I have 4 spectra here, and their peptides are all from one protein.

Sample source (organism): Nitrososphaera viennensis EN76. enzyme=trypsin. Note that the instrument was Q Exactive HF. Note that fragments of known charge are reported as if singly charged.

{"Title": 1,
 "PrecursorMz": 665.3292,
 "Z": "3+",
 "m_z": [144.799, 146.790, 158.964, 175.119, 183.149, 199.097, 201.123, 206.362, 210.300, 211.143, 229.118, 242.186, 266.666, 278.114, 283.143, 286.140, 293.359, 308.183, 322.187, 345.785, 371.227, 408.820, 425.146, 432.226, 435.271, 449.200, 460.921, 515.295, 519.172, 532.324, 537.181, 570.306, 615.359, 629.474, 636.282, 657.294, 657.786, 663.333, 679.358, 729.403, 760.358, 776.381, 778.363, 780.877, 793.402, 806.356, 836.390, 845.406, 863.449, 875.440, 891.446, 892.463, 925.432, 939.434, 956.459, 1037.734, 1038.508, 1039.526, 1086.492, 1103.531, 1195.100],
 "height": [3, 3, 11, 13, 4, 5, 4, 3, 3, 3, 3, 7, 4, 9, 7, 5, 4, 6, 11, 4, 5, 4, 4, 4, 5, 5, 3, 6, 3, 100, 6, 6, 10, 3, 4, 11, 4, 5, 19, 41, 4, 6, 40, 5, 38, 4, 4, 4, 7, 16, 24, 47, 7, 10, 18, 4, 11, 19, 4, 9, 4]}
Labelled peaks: 175.119 [y1], 322.187 [y2], 435.271 [y3], 532.324 [y4], 266.666 [y4²⁺], 679.358 [y5], 793.402 [y6], 956.459 [y7], 1103.531 [y8], 242.186 [b2], 371.227 [b3], 663.333 [b5], 778.363 [b6], 891.446 [b7], 1038.508 [b8], 515.295 [y4-NH3], 615.359 [y5-CH4SO], 729.403 [y6-CH4SO], 776.381 [y6-NH3], 892.463 [y7-CH4SO], 939.434 [y7-NH3], 863.449 [a7], 183.149 [internal-PL-CO], 201.123 [internal-DI-CO], 211.143 [internal-PL], 229.118 [internal-DI], 278.114 [internal-YN], 425.146 [internal-YNM(ox)], 537.181 [internal-EYED]
Top hit: LKEYEDIFYNM(ox)PLFR [secure]

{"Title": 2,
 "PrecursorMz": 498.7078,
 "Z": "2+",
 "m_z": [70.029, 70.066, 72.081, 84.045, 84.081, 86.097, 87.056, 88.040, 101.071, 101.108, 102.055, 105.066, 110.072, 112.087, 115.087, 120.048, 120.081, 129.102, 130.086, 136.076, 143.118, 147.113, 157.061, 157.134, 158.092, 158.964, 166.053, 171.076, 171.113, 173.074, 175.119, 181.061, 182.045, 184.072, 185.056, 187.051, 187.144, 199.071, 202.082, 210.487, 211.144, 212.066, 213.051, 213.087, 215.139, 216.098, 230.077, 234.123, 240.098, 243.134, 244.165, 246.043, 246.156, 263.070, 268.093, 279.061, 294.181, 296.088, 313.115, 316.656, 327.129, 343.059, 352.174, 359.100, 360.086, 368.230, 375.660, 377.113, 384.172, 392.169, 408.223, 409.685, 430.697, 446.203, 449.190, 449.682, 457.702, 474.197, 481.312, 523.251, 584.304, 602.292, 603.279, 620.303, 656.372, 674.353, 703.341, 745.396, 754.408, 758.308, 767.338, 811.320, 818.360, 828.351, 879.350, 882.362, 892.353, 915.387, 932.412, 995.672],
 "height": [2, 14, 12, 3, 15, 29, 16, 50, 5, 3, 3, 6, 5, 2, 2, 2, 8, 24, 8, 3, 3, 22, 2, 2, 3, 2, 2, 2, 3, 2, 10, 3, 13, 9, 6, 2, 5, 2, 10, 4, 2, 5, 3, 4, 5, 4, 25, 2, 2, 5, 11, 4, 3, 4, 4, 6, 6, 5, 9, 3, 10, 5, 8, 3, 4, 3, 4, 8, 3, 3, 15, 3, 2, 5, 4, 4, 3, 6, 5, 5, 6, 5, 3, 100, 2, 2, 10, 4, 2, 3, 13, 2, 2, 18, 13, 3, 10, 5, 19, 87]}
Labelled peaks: 147.113 [y1], 294.181 [y2], 408.223 [y3], 523.251 [y4], 620.303 [y5], 767.338 [y6], 384.172 [y6²⁺], 882.362 [y7], 230.077 [b2], 377.113 [b3], 129.102 [y1-H2O], 130.086 [y1-NH3], 602.292 [y5-H2O], 603.279 [y5-NH3], 703.341 [y6-CH4SO], 352.174 [y6-CH4SO²⁺], 375.660 [y6-NH3²⁺], 212.066 [b2-H2O], 213.051 [b2-NH3], 313.115 [b3-CH4SO], 359.100 [b3-H2O], 360.086 [b3-NH3], 87.056 [a1], 202.082 [a2], 327.129 [internal-PDN], 474.197 [internal-PDNF], 70.066 [Imm-P], 84.081 [Imm-K-NH3], 88.040 [Imm-D], 101.108 [Imm-K], 120.081 [Imm-F]
Top hit: NDM(ox)PDNFK [secure]

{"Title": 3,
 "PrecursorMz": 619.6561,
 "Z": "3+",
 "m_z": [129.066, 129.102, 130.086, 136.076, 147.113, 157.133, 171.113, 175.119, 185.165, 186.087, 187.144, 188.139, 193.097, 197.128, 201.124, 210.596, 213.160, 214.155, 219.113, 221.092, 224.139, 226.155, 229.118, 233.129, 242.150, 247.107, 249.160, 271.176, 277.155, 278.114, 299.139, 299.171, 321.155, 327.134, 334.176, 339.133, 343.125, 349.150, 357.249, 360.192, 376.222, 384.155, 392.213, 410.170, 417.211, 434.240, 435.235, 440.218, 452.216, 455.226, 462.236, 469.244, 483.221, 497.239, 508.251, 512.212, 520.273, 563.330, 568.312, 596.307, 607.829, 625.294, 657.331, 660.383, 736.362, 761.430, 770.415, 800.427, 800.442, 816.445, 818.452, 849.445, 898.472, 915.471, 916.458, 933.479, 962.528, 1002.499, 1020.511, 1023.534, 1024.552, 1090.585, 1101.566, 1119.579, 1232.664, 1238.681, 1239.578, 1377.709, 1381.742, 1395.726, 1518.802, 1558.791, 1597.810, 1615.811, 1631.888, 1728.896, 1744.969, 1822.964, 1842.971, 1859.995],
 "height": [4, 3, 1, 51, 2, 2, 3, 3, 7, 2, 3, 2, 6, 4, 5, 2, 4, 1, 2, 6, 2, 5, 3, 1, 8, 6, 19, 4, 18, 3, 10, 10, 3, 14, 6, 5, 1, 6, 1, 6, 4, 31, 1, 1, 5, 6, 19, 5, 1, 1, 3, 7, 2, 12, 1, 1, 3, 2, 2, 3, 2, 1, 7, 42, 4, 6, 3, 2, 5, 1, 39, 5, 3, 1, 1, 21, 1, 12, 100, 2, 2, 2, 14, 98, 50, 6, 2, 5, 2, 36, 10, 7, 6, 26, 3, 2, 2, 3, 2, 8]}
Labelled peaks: 175.119 [y1], 435.235 [y3], 563.330 [y4], 660.383 [y5], 761.430 [y6], 818.452 [y7], 933.479 [y8], 1020.511 [y9], 1119.579 [y10], 1232.664 [y11], 1395.726 [y12], 1558.791 [y13], 1615.811 [y14], 1728.896 [y15], 129.066 [b2], 242.150 [b3], 299.171 [b4], 462.236 [b5], 625.294 [b6], 321.155 [y2-NH3], 800.442 [y7-H2O], 915.471 [y8-H2O], 916.458 [y8-NH3], 1002.499 [y9-H2O], 1101.566 [y10-H2O], 607.829 [y11-H2O²⁺], 1377.709 [y12-H2O], 1597.810 [y14-H2O], 224.139 [b3-H2O], 214.155 [a3], 271.176 [a4], 434.240 [a5], 171.113 [internal-LG], 185.165 [internal-IV-CO], 193.097 [internal-GY-CO], 213.160 [internal-IV], 221.092 [internal-GY], 226.155 [internal-PK], 249.160 [internal-YI-CO], 277.155 [internal-YI], 299.139 [internal-YY-CO], 327.134 [internal-YY], 334.176 [internal-LGY], 376.222 [internal-YIV], 384.155 [internal-GYY], 440.218 [internal-YYI], 497.239 [internal-LGYY], 136.076 [Imm-Y]
Top hit: GALGYYIVSDGTPKPYR [secure]

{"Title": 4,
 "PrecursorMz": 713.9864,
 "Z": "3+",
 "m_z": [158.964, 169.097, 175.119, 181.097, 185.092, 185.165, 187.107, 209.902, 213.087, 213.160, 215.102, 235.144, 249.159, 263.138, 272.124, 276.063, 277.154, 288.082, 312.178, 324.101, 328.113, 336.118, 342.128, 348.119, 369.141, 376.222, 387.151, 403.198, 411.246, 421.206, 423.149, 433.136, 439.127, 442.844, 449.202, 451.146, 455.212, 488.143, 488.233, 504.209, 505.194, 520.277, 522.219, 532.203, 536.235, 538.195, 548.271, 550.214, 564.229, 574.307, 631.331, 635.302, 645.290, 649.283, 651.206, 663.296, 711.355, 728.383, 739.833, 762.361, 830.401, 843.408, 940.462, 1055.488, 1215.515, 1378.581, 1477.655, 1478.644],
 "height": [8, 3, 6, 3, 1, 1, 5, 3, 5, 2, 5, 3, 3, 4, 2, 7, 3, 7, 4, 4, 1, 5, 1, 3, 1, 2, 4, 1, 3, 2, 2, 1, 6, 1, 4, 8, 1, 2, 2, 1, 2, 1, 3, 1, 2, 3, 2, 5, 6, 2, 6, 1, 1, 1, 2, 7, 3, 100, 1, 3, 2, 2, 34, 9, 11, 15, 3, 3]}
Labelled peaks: 175.119 [y1], 312.178 [y2], 411.246 [y3], 574.307 [y4], 631.331 [y5], 728.383 [y6], 843.408 [y7], 940.462 [y8], 1055.488 [y9], 1215.515 [y10], 1378.581 [y11], 1477.655 [y12], 215.102 [b2], 272.124 [b3], 387.151 [b4], 550.214 [b5], 663.296 [b6], 762.361 [b7], 711.355 [y6-NH3], 369.141 [b4-H2O], 532.203 [b5-H2O], 645.290 [b6-H2O], 187.107 [a2], 522.219 [a5], 635.302 [a6], 185.092 [internal-DP-CO], 185.165 [internal-IV-CO], 213.087 [internal-DP], 213.160 [internal-IV], 235.144 [internal-VY-CO], 249.159 [internal-YI-CO], 263.138 [internal-VY], 276.063 [internal-C(cam)D], 277.154 [internal-YI], 288.082 [internal-DGD], 324.101 [internal-YC(cam)], 328.113 [internal-DPD], 336.118 [internal-GDY], 376.222 [internal-YIV], 439.127 [internal-YC(cam)D], 449.202 [internal-GDYI], 451.146 [internal-DGDY], 488.143 [internal-C(cam)DPD], 538.195 [internal-VYC(cam)D]
Top hit: VDGDYIVYC(cam)DPDPGYVHR [secure]

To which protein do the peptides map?
NADH-quinone oxidoreductase subunit D (nuoD, A0A060HPD0).

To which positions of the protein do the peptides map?
VDGDYIVYCDPDPGYVHR (48-65), NDMPDNFK (181-188), LKEYEDIFYNMPLFR (202-216), GALGYYIVSDGTPKPYR (328-344).

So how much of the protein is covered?
The covered part amounts to 58 of 386 residues (15%).